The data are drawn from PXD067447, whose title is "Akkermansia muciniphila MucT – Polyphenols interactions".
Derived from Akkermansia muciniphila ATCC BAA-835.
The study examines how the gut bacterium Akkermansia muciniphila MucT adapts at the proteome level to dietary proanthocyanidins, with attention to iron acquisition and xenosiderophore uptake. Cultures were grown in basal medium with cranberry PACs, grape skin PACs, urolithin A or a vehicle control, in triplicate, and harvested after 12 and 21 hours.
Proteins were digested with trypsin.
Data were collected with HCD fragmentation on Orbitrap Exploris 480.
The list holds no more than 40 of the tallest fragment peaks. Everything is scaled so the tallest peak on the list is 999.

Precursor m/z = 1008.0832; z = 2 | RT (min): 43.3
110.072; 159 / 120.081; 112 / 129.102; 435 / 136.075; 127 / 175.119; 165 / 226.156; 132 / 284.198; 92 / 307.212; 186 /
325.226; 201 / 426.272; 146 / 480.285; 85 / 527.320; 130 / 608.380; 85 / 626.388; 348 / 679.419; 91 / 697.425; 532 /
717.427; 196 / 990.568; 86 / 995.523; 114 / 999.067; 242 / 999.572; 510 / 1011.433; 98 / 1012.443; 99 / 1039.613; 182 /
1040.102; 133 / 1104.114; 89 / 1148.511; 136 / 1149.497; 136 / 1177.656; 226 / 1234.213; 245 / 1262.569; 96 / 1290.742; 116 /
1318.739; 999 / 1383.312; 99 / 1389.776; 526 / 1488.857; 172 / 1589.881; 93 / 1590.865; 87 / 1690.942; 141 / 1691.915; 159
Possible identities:
#1 KPVTTVAPLLYDLTSLQR	0.99
Modifications: none
Matched intensity: 61%
From protein: DNA topoisomerase (Amuc_0898, B2UQJ6)
Position in protein: 285-302
Species: Akkermansia muciniphila
Neutral mass: 2014.152 Da
Residues whose order the peaks leave open: K1-P2, P8-L10, Y11-D12, L13-Q17
Ion assignments: 175.119 [y(1)], 717.427 [y(6)], 995.523 [y(8)], 1318.739 [y(11)], 1389.776 [y(12)], 1488.857 [y(13)], 1589.881 [y(14)], 1690.942 [y(15)], 226.156 [b(2)], 325.226 [b(3)], 426.272 [b(4)], 527.320 [b(5)], 626.388 [b(6)], 697.425 [b(7)], 307.212 [b(3)-H2O], 608.380 [b(6)-H2O], 679.419 [b(7)-H2O], 999.572 [precursor-NH3++], 136.075 [imm. Y]